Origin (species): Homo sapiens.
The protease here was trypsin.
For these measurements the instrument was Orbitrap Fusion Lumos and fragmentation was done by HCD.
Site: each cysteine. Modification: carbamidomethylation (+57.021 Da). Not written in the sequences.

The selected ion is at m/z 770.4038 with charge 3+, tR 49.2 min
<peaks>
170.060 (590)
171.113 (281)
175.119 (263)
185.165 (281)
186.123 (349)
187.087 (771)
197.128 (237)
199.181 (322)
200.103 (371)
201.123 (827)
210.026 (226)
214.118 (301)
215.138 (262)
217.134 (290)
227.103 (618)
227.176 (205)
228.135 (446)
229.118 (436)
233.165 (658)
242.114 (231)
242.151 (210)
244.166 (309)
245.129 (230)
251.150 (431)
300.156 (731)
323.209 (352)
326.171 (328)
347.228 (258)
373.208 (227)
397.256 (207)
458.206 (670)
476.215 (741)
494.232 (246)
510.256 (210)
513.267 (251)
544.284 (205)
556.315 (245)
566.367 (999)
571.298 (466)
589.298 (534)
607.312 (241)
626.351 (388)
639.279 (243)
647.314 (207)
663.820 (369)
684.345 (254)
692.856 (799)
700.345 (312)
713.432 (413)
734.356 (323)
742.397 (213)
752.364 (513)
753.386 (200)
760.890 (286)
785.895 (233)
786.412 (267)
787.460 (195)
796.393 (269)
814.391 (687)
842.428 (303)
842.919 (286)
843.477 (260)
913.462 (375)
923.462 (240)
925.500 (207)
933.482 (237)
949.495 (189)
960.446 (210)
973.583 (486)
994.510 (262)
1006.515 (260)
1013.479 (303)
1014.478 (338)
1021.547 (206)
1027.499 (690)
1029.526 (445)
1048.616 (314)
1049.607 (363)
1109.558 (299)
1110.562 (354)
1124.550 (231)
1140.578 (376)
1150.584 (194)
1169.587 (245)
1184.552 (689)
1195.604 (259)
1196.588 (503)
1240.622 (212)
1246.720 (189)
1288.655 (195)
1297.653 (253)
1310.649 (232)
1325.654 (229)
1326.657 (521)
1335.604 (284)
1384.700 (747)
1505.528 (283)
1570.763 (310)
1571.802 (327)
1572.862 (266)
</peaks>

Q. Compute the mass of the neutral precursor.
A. (m/z − 1.00728) × 3 = 2308.190 Da.

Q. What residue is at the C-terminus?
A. Lysine, symbol K.

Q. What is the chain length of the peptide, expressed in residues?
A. It contains 20 residues.

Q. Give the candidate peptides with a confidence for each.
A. LGEINVIGEPFLNVNCE(me)HIK - 0.90

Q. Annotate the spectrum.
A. b2 (171.11) | b3 (300.16) | y3 (397.26) | b5-17 (510.26) | b6 (626.35) | y11-17^2 (684.35) | y11^2 (692.86) | y5 (700.35) | y13^2 (785.90) | y6 (814.39) | y14^2 (842.43) | y7 (913.46) | b9 (925.50) | y8 (1027.50) | y9 (1140.58) | y11 (1384.70) | y13 (1570.76)

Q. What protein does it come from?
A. DNA replication licensing factor MCM4 (MCM4, P33991), residues 197 to 216.

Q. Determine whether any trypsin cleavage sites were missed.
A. No.

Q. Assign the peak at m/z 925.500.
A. The signal at m/z 925.500 is annotated b9: the first 9 residues (LGEINVIGE), charge 1+.

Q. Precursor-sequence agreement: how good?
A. Referenced to the computed m/z of 770.4035, the error is +0.4 ppm.